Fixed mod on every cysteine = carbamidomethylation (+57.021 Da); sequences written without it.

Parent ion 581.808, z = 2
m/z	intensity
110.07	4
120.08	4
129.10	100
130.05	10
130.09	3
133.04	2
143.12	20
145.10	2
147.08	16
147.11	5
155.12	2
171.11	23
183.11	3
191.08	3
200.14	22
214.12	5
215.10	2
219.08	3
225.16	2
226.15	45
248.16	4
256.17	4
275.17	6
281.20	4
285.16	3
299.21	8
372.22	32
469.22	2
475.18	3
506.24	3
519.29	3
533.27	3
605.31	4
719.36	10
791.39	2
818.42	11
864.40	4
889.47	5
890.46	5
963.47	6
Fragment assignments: 147.08 -> y1+, 275.17 -> y2+, 372.22 -> y3+, 519.29 -> y4+, 864.40 -> y7+, 963.47 -> y8+, 200.14 -> b2+, 299.21 -> b3+, 791.39 -> b7+, 130.05 -> y1-NH3+, 183.11 -> b2-NH3+, 281.20 -> b3-H2O+, 120.08 -> imm(F)
Possible identities:
* AKVDETFPKQ | 99%
Chemical formula: C52H83N13O17
Calculated mass: 1161.6030 Da
Backbone bonds with an ion: 6 of 9
Observed mass: 1161.601 Da
Order taken from the database: A1-K2, D4-T6

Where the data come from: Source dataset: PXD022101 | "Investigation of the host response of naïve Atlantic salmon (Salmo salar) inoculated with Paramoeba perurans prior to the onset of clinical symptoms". This sample is of Salmo salar origin. Sample details: material: blood serum. Digest: trypsin. Recorded with HCD fragmentation (instrument: Q Exactive).